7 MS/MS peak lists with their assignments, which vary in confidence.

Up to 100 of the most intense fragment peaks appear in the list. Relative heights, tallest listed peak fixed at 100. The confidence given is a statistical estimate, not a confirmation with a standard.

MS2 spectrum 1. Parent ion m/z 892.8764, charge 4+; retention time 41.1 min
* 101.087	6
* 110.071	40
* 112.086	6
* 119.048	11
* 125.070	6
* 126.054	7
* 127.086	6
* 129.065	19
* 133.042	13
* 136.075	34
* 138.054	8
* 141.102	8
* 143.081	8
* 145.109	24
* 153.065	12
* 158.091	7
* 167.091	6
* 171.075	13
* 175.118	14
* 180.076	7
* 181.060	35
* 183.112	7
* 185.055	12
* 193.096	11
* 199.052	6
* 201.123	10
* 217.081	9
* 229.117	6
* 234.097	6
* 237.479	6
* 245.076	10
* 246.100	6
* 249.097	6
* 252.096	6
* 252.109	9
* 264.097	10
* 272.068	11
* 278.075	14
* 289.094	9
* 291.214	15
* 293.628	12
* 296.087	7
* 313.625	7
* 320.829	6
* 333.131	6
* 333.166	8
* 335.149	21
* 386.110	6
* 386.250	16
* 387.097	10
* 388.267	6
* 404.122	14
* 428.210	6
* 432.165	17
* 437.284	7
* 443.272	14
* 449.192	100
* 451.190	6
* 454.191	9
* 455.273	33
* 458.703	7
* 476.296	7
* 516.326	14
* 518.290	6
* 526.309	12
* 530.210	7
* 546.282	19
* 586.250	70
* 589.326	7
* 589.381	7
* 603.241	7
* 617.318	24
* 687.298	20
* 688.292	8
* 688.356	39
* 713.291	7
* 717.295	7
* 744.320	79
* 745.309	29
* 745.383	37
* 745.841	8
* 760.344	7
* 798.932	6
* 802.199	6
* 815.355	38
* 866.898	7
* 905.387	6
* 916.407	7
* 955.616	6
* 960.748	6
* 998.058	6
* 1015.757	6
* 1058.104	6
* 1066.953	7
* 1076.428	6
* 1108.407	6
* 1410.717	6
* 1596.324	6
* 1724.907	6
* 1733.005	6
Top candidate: (itraq4)-IQC(cam)AAGYEQSEHNVC(cam)QDIDEC(cam)TAGTHNC(cam)R at M+1 - fairly high, 85%; alternatively (itraq4)-IQC(cam)AAGYEQSEHN(deam)VC(cam)QDIDEC(cam)TAGTHNC(cam)R - very low, 5%
The 1 Da shift has two readings: isotope or deamidation.
Explained peaks for the leading candidate:
m/z 449.192: y(3)
m/z 744.320: y(6)
m/z 586.250: y(4)
m/z 110.071: imm(H)
m/z 688.356: b(5)
m/z 815.355: y(7)
m/z 745.383: b(6)
m/z 136.075: imm(Y)
m/z 617.318: b(4)
m/z 145.109: cleaved tag
m/z 335.149: y(2)
m/z 687.298: y(5)
m/z 546.282: b(3)
m/z 129.065: int(AG)
m/z 432.165: y(3)-17
m/z 386.250: b(2)
m/z 175.118: y(1)
m/z 404.122: int(C(cam)QD)
m/z 133.042: imm(C(cam))
m/z 293.628: y(4)^2
m/z 245.076: int(DE)
m/z 201.123: int(DI-28)
m/z 252.109: int(HN)
m/z 289.094: int(QC(cam))
m/z 217.081: int(SE)
m/z 143.081: int(AA)
m/z 717.295: y(12)^2
m/z 158.091: y(1)-17
m/z 458.703: y(8)^2
m/z 530.210: y(9)-17^2
m/z 916.407: y(8)
m/z 589.326: a(4)
m/z 603.241: y(10)^2
m/z 112.086: imm(R-17)
m/z 229.117: int(DI)
m/z 518.290: a(3)
m/z 1076.428: y(9)

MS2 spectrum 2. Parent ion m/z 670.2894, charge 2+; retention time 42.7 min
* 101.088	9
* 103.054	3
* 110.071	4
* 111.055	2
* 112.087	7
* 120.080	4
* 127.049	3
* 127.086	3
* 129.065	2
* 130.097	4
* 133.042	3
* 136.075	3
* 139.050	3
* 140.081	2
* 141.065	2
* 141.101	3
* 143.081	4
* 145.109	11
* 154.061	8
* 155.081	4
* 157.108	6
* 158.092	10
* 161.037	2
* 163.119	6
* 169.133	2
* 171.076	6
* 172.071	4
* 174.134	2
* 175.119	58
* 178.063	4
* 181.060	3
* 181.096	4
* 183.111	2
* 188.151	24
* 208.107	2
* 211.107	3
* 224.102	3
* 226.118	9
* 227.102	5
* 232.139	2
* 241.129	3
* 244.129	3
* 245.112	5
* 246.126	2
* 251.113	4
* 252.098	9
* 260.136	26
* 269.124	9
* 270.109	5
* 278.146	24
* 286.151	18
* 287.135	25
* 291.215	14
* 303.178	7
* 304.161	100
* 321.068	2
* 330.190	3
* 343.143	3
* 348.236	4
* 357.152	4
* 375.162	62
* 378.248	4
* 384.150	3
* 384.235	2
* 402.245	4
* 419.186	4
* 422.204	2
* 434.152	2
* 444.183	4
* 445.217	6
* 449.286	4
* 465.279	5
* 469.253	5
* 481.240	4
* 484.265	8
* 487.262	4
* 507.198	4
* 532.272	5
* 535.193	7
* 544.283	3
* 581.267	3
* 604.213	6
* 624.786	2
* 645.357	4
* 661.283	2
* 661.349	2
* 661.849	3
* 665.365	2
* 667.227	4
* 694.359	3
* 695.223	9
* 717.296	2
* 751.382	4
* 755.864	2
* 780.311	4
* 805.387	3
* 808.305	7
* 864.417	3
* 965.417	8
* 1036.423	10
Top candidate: (itraq4)-DN(deam)C(cam)C(cam)ILDER - high, 99%
Explained peaks:
m/z 304.161: y(2)
m/z 375.162: b(2)
m/z 175.119: y(1)
m/z 260.136: b(1)
m/z 287.135: y(2)-17
m/z 286.151: y(2)-18
m/z 145.109: cleaved tag
m/z 158.092: y(1)-17
m/z 1036.423: b(7)
m/z 695.223: b(4)
m/z 965.417: y(7)
m/z 808.305: b(5)
m/z 112.087: imm(R-17)
m/z 535.193: b(3)
m/z 157.108: y(1)-18
m/z 532.272: y(4)
m/z 419.186: y(3)
m/z 357.152: b(2)-18
m/z 667.227: a(4)
m/z 780.311: a(5)
m/z 645.357: y(5)
m/z 507.198: a(3)
m/z 133.042: imm(C(cam))
m/z 805.387: y(6)
m/z 232.139: a(1)
m/z 661.283: parent-18^2
m/z 434.152: int(C(cam)C(cam)I)
m/z 321.068: int(C(cam)C(cam))

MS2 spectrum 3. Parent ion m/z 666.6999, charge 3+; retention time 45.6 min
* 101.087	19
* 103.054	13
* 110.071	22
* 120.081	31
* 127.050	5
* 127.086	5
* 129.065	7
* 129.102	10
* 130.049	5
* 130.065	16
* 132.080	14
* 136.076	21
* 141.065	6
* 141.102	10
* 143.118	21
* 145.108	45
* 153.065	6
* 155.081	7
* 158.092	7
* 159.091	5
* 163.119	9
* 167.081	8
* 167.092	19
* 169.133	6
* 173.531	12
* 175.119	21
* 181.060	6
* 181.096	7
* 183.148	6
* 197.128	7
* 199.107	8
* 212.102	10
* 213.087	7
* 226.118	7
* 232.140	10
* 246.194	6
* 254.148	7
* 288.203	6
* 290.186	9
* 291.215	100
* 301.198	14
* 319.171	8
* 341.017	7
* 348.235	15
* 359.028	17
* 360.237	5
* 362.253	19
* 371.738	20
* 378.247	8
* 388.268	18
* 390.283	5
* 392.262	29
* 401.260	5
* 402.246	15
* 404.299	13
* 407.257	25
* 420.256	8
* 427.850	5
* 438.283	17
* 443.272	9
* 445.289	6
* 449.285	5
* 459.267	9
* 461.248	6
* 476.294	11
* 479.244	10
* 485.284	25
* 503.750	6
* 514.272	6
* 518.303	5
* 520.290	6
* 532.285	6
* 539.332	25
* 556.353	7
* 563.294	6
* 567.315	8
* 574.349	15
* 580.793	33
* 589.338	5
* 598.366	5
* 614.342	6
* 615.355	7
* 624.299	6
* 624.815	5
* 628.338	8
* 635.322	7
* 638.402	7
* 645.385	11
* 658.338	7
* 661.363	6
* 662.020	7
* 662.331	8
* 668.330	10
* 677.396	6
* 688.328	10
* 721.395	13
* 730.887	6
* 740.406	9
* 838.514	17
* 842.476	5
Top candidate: (itraq4)-VFEGNRPTN(deam)SIVFTK(itraq4) - medium, 75%; alternatively (itraq4)-VFEGN(deam)RPTNSIVFTK(itraq4) - very low, 20%
The doubt is over which residue is modified.
Explained peaks for the leading candidate:
m/z 291.215: y(1)
m/z 145.108: cleaved tag
m/z 580.793: b(9)^2
m/z 120.081: imm(F)
m/z 392.262: y(2)
m/z 539.332: y(3)
m/z 838.514: y(6)
m/z 567.315: y(9)-18^2
m/z 638.402: y(4)
m/z 520.290: b(3)
m/z 514.272: b(8)-18^2

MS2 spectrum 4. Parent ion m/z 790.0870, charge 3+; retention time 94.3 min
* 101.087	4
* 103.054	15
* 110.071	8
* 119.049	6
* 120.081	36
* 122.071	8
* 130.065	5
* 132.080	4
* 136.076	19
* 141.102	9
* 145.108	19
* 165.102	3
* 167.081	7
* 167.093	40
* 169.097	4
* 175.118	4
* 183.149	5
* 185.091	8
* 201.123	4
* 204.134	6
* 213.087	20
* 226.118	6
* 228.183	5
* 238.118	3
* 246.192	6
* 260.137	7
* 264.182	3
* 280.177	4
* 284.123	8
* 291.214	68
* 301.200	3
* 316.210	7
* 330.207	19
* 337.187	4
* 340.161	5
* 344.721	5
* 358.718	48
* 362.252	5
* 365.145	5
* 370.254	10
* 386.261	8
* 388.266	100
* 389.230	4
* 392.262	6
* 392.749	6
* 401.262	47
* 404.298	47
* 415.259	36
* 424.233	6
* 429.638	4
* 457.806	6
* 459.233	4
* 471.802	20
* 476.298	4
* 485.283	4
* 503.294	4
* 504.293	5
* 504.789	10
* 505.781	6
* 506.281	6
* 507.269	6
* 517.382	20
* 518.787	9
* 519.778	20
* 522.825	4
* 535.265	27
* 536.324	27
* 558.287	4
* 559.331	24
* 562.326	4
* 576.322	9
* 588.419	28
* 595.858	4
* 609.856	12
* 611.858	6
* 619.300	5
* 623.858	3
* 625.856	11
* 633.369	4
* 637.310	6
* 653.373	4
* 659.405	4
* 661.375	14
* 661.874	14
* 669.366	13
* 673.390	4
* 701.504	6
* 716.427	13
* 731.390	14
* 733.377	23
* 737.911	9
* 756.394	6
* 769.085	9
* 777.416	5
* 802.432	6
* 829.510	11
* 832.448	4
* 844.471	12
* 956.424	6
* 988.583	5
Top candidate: no reliable match

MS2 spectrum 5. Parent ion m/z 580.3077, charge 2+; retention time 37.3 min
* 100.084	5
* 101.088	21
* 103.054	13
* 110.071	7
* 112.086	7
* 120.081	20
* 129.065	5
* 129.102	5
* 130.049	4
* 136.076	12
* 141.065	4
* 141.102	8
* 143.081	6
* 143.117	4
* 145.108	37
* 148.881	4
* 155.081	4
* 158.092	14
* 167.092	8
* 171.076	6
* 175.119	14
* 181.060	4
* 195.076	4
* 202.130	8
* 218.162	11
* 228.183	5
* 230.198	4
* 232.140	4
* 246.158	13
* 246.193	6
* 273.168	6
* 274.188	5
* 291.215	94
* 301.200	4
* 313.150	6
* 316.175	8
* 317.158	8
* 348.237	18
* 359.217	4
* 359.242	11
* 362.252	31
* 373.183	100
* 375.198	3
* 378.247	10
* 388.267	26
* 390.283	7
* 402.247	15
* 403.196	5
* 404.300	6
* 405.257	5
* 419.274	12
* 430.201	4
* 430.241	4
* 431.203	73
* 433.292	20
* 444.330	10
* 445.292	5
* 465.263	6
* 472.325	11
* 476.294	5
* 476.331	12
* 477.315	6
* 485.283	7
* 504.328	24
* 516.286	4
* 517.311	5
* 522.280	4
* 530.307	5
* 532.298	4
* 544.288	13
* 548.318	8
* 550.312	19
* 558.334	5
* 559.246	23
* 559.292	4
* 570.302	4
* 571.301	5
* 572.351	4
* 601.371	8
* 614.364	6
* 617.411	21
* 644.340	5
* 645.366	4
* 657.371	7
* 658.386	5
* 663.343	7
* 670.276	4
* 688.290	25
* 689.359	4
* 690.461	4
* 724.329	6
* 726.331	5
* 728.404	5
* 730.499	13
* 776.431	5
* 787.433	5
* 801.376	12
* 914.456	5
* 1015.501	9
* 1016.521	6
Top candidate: (itraq4)-TLLEGEE(-h2o)SR - low, 60%; alternatively (itraq4)-TLLEGEES(-h2o)R - very low, 25%
The doubt is over which residue is modified.
Explained peaks for the leading candidate:
m/z 373.183: y(3)
m/z 145.108: cleaved tag
m/z 688.290: y(6)
m/z 559.246: y(5)
m/z 175.119: y(1)
m/z 158.092: y(1)-17
m/z 246.158: b(1)
m/z 801.376: y(7)
m/z 359.242: b(2)
m/z 472.325: b(3)
m/z 218.162: a(1)
m/z 444.330: a(3)
m/z 601.371: b(4)
m/z 112.086: imm(R-17)
m/z 571.301: parent-18^2
m/z 658.386: b(5)
m/z 787.433: b(6)
m/z 914.456: y(8)
m/z 670.276: y(6)-18

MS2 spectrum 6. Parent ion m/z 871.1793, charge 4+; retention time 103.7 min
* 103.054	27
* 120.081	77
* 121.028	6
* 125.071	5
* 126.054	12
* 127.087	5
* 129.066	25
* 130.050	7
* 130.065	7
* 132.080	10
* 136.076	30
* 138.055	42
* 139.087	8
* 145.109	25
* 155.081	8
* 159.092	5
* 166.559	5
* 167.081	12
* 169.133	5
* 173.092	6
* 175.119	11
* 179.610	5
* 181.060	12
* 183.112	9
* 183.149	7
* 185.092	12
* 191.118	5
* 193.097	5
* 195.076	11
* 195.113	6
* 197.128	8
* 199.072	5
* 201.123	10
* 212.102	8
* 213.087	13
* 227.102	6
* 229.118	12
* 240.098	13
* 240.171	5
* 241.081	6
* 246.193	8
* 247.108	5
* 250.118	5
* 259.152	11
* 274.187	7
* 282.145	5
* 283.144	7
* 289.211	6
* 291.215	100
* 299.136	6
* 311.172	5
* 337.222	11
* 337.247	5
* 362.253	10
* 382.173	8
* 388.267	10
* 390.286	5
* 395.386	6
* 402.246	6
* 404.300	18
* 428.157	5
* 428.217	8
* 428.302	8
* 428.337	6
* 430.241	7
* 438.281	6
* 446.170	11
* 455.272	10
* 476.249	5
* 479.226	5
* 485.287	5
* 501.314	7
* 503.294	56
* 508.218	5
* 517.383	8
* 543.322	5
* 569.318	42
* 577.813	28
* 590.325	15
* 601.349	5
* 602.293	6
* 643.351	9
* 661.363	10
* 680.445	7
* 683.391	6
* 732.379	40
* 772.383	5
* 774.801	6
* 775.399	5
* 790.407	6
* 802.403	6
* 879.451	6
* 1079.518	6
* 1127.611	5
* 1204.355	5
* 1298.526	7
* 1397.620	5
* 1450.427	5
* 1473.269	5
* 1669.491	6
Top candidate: (itraq4)-NPVNYFAEVEQIAFDPSNM(ox)PPGIEASPDK(itraq4) at M+1 - low, 50%; alternatively (itraq4)-NPVNYFAEVEQIAFDP(ox)SNMPPGIEASPDK(itraq4) at M+1 - very low, 20%; alternatively (itraq4)-NPVNYFAEVEQIAFDPSNMPP(ox)GIEASPDK(itraq4) at M+1 - very low, 15%; alternatively none of these - very low, 15%
The doubt is over which residue is modified.
Explained peaks for the leading candidate:
m/z 291.215: y(1)
m/z 120.081: imm(F)
m/z 503.294: y(3)
m/z 569.318: b(4)
m/z 732.379: b(5)
m/z 136.076: imm(Y)
m/z 577.813: y(10)^2
m/z 145.109: cleaved tag
m/z 590.325: y(4)
m/z 213.087: int(DP)
m/z 167.081: int(PS-18)
m/z 185.092: int(PS)
m/z 229.118: int(EV)
m/z 259.152: b(1)
m/z 446.170: int(PSNM(ox))
m/z 201.123: int(EV-28)
m/z 455.272: b(3)
m/z 661.363: y(5)
m/z 643.351: y(5)-18
m/z 197.128: int(PV)
m/z 155.081: int(PG)
m/z 382.173: int(YFA)
m/z 274.187: y(1)-17
m/z 790.407: y(6)
m/z 1079.518: b(8)
m/z 195.113: y(2)-17^2
m/z 879.451: b(6)
m/z 299.136: int(PSN)
m/z 127.087: int(PG-28)
m/z 311.172: int(PVN)
m/z 485.287: y(3)-18
m/z 169.133: int(PV-28)

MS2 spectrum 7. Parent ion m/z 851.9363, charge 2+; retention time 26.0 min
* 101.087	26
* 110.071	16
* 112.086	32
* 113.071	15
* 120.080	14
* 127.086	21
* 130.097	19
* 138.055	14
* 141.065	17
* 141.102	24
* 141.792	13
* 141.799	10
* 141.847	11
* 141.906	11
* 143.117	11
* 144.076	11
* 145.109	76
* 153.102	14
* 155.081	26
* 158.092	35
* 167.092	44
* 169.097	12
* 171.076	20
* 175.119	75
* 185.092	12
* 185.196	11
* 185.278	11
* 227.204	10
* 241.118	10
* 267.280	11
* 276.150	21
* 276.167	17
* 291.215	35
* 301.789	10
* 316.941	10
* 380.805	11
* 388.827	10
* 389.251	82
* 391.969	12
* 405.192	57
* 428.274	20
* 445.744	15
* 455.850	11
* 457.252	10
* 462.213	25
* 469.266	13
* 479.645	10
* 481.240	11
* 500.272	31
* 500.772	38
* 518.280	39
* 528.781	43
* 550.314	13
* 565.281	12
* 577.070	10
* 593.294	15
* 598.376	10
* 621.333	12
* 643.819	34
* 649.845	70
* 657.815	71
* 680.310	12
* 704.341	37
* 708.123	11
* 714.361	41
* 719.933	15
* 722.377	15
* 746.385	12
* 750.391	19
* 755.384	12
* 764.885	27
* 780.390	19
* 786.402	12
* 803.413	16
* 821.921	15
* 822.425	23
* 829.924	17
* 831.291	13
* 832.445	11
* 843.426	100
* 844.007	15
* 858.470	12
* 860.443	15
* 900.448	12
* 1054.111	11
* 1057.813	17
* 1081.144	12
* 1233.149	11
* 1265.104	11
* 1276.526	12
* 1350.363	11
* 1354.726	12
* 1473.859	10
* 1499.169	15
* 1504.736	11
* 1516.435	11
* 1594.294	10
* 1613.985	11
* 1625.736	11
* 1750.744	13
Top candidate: (itraq4)-ME(cam)LERPGGNEITR - very low, 35%; alternatively (itraq4)-MELE(cam)RPGGNEITR - very low, 30%; alternatively (itraq4)-M(cam)ELERPGGNEITR - very low, 10%; alternatively none of these - very low, 25%
The doubt is over which residue is modified.
Explained peaks for the leading candidate:
m/z 843.426: y(8)
m/z 389.251: y(3)
m/z 145.109: cleaved tag
m/z 175.119: y(1)
m/z 657.815: b(10)^2
m/z 714.361: b(11)^2
m/z 500.772: y(9)^2 M+1
m/z 704.341: b(4)
m/z 158.092: y(1)-17
m/z 112.086: imm(R-17)
m/z 500.272: y(9)^2
m/z 764.885: b(12)^2
m/z 462.213: b(2)
m/z 276.150: b(1)
m/z 276.167: y(2)
m/z 860.443: b(5)
m/z 593.294: b(9)^2
m/z 621.333: y(11)^2
m/z 746.385: y(7)
m/z 832.445: a(5)

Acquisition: In terms of species, the sample is from Homo sapiens. Pooled tissue disrupted in liquid nitrogen, lysed in 0.5% SDS/100 mM TEAB, BCA assay; serum pooled and depleted with MARS-14 column; iTRAQ labelling; LC-MS/MS on LTQ Orbitrap. The sample: material: brain vessel tissue; groups in itraq mix: control and three intracranial aneurysm subgroups (pooled). The peptides come from proteins digested with trypsin. For these measurements the instrument was LTQ Orbitrap and fragmentation was done by HCD.